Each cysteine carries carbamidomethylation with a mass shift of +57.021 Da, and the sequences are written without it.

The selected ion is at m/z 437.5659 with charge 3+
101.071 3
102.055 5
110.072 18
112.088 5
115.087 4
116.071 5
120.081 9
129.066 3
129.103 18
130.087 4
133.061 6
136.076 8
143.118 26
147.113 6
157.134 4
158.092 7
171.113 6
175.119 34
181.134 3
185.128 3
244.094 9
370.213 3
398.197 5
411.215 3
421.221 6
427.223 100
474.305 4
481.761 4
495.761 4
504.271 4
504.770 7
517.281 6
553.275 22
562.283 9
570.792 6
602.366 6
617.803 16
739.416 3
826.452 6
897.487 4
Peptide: AVDQASHQSLVR 0.99
Modifications: none | Calculated monoisotopic mass: 1309.6739 Da | Precursor mass error: +1.5 ppm | Explained intensity: 38% | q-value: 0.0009 | From protein: Unconventional myosin-XVIIIa (MYO18A, Q92614) | Termini: one end was not made by the enzyme | Order not fixed by the main ion series: A1-V2, D3-Q4, S9-V11
Fragment ions: {"imm(Q)": 101.071, "imm(H)": 110.072, "imm(R-NH3)": 112.088, "a2": 143.118, "y1-NH3": 158.092, "b2": 171.113, "y1": 175.119, "y6²⁺": 370.213, "y4": 474.305, "y9-H2O²⁺": 504.271, "y9-NH3²⁺": 504.770, "y10-NH3²⁺": 562.283, "y10²⁺": 570.792, "y5": 602.366, "y6": 739.416, "y7": 826.452, "y8": 897.487}

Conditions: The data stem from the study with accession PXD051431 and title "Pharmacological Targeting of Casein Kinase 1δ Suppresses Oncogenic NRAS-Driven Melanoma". The biological material was derived from Homo sapiens. Recorded for this sample: strain: SK-MEL-103; material: cells; treatment: bait: empty vector (FLAG-S); extract: tandem affinity purification (anti-FLAG then S-protein). enzyme=trypsin. MS2 spectra: HCD, acquired on Q Exactive.